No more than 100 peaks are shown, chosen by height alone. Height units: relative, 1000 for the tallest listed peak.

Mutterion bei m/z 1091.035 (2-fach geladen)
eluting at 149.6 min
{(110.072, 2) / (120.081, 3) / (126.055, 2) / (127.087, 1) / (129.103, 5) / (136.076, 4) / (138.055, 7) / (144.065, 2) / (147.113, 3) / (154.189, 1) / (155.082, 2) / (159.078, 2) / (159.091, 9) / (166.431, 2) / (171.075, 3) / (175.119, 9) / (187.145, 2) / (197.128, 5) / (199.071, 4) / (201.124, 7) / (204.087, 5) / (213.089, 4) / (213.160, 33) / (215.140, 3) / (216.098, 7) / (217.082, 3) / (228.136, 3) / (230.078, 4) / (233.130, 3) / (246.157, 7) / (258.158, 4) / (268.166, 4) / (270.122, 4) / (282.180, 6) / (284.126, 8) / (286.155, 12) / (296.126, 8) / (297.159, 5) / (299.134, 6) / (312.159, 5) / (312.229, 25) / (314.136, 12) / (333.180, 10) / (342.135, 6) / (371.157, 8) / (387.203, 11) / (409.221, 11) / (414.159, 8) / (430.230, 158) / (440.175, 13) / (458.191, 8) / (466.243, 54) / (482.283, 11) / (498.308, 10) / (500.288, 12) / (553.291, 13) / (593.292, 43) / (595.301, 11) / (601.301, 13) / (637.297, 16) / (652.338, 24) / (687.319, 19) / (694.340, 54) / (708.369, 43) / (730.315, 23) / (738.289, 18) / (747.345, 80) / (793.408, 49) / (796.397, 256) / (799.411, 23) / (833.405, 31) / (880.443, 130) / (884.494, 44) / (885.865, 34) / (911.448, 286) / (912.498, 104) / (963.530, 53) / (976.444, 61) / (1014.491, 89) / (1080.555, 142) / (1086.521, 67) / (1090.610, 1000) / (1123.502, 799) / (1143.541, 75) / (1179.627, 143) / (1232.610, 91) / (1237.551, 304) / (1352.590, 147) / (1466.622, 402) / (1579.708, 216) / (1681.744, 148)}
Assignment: TDSGASGPTDIVSLSVTYPGEK 0.90
Elemental formula: C93H149N23O37; Theoretical neutral mass: 2180.0485 Da; Explained intensity: 13%; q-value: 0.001; Source protein: N-acetylgalactosaminide beta-1,3-galactosyltransferase (BN1205_091825, A0A125YWA4); Protein positions: 490-511; Stretches of unproven order: T1-D2, S3-I11, S13-L14, G20-E21
Annotated peaks: 147.113 y(1) | 333.180 y(3) | 430.230 y(4) | 593.292 y(5) | 694.340 y(6) | 793.408 y(7) | 880.443 y(8) | 1080.555 y(10) | 1179.627 y(11) | 217.082 b(2) | 129.103 y(1)-H2O | 199.071 b(2)-H2O | 414.159 b(5)-H2O | 136.076 Y immonium
Probable co-eluting peptide: VIVWTLNDNPDDSGSVGYAR, charge 2, m/z 1089.53; its peaks: 175.119 y(1) | 213.160 b(2) | 246.157 y(2) | 312.229 b(3) | 409.221 y(3) | 466.243 y(4) | 498.308 b(4) | 652.338 y(6) | 796.397 y(8) | 1123.502 y(11) | 1237.551 y(12) | 1466.622 y(14) | 1579.708 y(15)

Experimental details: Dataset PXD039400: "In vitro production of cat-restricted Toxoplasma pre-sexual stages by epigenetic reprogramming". The study covers Homo sapiens and Toxoplasma gondii RH. Protein cleavage by trypsin. The mass spectrometer was Q Exactive HF.